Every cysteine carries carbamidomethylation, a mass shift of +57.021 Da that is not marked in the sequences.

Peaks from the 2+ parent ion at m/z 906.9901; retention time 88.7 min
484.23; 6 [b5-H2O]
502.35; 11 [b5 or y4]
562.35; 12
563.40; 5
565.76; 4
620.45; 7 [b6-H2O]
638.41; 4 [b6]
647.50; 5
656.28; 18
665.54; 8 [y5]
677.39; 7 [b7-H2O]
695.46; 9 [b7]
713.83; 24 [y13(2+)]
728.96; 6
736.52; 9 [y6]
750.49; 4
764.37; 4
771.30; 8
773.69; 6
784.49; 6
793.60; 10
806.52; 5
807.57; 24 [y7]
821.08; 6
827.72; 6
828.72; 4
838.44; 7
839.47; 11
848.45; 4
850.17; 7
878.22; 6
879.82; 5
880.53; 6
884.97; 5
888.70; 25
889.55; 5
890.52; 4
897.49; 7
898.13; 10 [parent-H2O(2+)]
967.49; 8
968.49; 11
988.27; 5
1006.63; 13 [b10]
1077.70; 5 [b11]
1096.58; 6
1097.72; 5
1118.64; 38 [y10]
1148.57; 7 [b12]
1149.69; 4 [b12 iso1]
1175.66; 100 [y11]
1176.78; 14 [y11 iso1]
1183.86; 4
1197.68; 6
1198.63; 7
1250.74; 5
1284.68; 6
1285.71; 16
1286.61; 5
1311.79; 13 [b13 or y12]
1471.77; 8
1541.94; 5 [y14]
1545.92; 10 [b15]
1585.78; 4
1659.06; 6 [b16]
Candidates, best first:
#1 GTLDDK[+8.0142]GPTIAAYYAIK[+8.0142] (99%)
PTMs: a heavy SILAC label on K6 and a heavy SILAC label on K17
Molecular formula: C70[13C]12H129N15[15N]4O26
Share of listed intensity explained: 53%
Cleavages seen: 9 of 16
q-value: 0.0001
Source protein: Putative dipeptidase SAV1751 (SAV1751, Q7A2R1)
Taxon: Staphylococcus aureus
Residues whose order the peaks leave open: G1-L3, D5-K6, P8-I10, Y13-A15

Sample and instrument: Sample origin: Staphylococcus aureus subsp. aureus str. Newman. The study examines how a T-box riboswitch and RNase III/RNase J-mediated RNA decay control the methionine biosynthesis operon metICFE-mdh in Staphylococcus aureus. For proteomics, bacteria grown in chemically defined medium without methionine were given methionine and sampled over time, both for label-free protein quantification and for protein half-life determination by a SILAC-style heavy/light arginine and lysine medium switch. Protease used: trypsin. Fragmentation = CID. Fragment masses are of low resolution, good to about 0.5 m/z.